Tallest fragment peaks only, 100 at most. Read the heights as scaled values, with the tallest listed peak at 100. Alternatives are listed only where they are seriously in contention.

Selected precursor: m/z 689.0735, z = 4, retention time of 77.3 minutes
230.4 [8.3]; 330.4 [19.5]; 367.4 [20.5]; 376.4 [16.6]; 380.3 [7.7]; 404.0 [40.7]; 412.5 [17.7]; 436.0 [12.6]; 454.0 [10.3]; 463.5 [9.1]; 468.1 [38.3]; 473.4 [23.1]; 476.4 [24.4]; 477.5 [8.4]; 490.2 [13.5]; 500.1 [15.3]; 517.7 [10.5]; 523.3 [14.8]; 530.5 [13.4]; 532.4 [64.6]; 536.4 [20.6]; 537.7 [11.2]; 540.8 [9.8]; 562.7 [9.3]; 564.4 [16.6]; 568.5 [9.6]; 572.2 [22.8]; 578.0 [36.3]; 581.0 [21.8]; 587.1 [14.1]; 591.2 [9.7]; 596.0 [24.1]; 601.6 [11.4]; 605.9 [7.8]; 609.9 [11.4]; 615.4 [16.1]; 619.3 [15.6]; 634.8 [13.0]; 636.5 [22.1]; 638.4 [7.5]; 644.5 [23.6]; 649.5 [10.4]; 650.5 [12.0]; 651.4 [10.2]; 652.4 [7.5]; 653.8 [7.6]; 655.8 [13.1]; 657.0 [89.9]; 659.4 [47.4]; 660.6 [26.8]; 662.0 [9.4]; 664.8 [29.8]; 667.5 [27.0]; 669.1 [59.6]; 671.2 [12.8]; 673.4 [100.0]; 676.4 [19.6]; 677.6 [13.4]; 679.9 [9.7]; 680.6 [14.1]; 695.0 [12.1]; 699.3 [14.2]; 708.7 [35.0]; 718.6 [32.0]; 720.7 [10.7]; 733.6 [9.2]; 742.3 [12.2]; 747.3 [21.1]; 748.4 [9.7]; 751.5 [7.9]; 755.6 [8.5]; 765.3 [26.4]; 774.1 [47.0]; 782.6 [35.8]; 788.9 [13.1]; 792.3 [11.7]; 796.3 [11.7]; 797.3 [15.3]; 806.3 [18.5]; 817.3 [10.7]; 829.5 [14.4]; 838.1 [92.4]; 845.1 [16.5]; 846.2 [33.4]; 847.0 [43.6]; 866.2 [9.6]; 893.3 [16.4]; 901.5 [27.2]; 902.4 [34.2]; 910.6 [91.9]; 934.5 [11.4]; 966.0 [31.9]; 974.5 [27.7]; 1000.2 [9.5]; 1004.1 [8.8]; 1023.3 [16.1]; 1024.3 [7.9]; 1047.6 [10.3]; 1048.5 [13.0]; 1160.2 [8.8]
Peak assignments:
y3: 490.2
y4: 619.3
y5: 747.3
y10^2: 718.6
y11^2: 782.6
y12^2: 846.2
y14^2: 974.5
b3: 659.4
b3^2: 330.4
b4: 806.3
b4^2: 404.0
b5: 934.5
b5^2: 468.1
b7^2: 596.0
b9^2: 733.6
b10^2: 797.3
b11^2: 866.2
b11^3: 578.0
b13^2: 1004.1
y13^2 or y6: 910.6
b3+i: 660.6
y5+i: 748.4
Possible identities:
1) [TMT6plex]-HYEM[Oxidation]QQQQFQHLYQEWER [99%]
Theoretical neutral mass: 2752.2655 Da; Share of listed intensity explained: 28%; Bond coverage: 12 of 17; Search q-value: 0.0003; Source protein: YLP motif-containing protein 1 (YLPM1, P49750); Precursor neutral mass: 2752.265 Da

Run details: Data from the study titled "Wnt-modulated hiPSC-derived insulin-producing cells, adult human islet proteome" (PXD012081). Biological source: Homo sapiens. The study tests whether modulating Wnt signalling (WNT3A, WNT4, WNT5A, WNT5B, WNT5A plus WNT5B, or the tankyrase inhibitor G007-LK) helps hiPSC-derived stage 7 insulin-producing cells mature toward adult human islets. Cells from three hiPSC lines at stages S6, S7 day 7, S7 day 14 and Wnt-modulated S7 cells, together with pooled adult human islets, were compared by TMT 11-plex global proteomics. Each LC-MS run is one basic-pH fraction of a multiplexed pool, so each run holds all conditions. Sample conditions: run type: fraction series; material: hiPSC-derived pancreatic endocrine cells and adult pancreatic islets (mixed in TMT pool); extract: basic pH reversed-phase peptide fraction. Proteolytic enzyme: trypsin. Measured on Orbitrap Fusion (CID). Fragment m/z values are accurate only to about 0.5.